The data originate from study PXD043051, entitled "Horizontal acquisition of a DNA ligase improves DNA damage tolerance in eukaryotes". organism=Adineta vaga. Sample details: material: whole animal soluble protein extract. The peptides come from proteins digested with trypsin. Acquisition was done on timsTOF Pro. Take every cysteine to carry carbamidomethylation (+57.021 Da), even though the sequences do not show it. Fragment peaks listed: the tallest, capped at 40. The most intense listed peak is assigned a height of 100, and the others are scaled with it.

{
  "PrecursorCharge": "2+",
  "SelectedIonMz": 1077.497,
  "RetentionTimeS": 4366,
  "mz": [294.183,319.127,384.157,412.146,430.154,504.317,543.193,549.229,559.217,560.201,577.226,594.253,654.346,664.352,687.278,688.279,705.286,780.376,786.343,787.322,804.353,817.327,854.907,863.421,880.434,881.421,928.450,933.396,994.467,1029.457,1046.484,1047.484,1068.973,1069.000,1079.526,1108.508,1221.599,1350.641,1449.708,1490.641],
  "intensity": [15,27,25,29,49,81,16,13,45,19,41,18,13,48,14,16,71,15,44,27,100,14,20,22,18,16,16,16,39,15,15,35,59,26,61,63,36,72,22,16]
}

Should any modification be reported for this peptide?
No modifications to list.

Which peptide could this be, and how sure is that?
EDGQFQVELNNTDCPLFK (confidence 99%)

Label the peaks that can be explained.
y2+ (294.183) | b4-H2O+ (412.146) | b4+ (430.154) | y4+ (504.317) | a5+ (549.229) | b5-H2O+ (559.217) | b5-NH3+ (560.201) | b5+ (577.226) | y5+ (664.352) | b6-H2O+ (687.278) | b6+ (705.286) | y13-H2O++ (780.376) | b7-H2O+ (786.343) | b7-NH3+ (787.322) | b7+ (804.353) | y7+ (880.434) | b8+ (933.396) | y8+ (994.467) | b9-NH3+ (1029.457) | b9+ (1046.484) | precursor-NH3++ (1068.973) | y9+ (1108.508) | y10+ (1221.599) | y11+ (1350.641) | y12+ (1449.708) | b13+ (1490.641)

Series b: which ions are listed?
b4, b5, b6, b7, b8, b9 and b13.